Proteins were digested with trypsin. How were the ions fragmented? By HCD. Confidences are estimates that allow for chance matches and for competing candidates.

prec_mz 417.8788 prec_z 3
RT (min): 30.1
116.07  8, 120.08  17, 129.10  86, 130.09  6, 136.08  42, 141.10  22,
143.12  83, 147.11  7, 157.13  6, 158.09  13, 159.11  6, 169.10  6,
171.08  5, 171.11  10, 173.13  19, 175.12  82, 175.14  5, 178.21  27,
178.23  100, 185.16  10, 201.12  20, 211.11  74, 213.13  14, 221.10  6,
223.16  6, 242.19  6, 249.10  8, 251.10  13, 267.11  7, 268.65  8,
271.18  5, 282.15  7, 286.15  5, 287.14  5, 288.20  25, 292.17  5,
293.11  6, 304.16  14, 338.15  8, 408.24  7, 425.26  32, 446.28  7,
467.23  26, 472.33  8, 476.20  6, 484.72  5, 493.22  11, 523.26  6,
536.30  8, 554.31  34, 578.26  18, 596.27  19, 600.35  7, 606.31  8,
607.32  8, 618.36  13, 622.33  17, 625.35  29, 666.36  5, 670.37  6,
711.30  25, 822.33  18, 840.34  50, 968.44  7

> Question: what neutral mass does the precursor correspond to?
1250.615 Da; that is (m/z − 1.00728) times 3.

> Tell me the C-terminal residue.
R, arginine.

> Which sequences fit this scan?
1. GLIKEDEYER, firm, 99%

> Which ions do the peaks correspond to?
y1 175.12
y2 304.16
y3 467.23
y4 596.27
y5 711.30
y6 840.34
y7 968.44
y7(2+) 484.72
b2 171.11
y1-NH3 158.09
y2-NH3 287.14
y4-H2O 578.26
y6-H2O 822.33
y7-NH3(2+) 476.20
a2 143.12
imm. Y 136.08

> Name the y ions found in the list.
y1, y2, y3, y4, y5, y6 and y7.

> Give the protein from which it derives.
DEAD-box ATP-dependent RNA helicase 18 (RH18, Q9FLB0), residues 576 to 585.

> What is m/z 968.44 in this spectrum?
The ion observed at m/z 968.44 is y7. It represents the last 7 residues (KEDEYER), charge 1+.

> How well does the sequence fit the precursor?
The expected m/z is 417.8787, making the error +0.2 ppm.